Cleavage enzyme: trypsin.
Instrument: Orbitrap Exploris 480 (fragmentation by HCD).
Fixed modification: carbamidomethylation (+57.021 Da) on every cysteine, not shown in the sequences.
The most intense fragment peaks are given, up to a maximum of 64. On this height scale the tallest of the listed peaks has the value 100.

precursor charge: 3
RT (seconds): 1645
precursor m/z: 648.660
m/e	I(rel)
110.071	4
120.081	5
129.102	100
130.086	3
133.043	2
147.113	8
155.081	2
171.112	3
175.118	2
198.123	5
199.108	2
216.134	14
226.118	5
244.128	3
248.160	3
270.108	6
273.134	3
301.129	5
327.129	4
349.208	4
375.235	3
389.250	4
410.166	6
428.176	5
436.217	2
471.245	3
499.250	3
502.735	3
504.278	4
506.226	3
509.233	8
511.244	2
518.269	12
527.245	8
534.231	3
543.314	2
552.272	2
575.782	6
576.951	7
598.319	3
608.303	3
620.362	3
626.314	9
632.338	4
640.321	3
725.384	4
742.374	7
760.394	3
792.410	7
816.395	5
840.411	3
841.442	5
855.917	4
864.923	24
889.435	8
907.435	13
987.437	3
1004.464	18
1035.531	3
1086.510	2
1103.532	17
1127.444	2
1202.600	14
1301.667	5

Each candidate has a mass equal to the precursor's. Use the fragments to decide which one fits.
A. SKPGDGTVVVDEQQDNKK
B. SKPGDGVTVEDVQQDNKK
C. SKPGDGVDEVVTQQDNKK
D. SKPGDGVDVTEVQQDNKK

A

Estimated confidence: 0.99
Peak assignments: 129.102 y(1)-H2O, 130.086 y(1)-NH3, 147.113 y(1), 198.123 b(2)-H2O, 199.108 b(2)-NH3, 216.134 b(2), 244.128 y(4)-NH3++, 270.108 internal PGD, 327.129 internal PGDG, 389.250 y(3), 428.176 internal PGDGT, 436.217 y(7)-H2O++, 502.735 y(8)++, 504.278 y(4), 527.245 internal PGDGTV, 552.272 y(9)++, 576.951 y(16)+++, 632.338 y(5), 742.374 b(8), 760.394 y(6), 816.395 y(15)++, 841.442 b(9), 855.917 y(16)-H2O++, 864.923 y(16)++, 889.435 y(7), 987.437 y(8)-NH3, 1004.464 y(8), 1086.510 y(9)-NH3, 1103.532 y(9), 1202.600 y(10), 1301.667 y(11)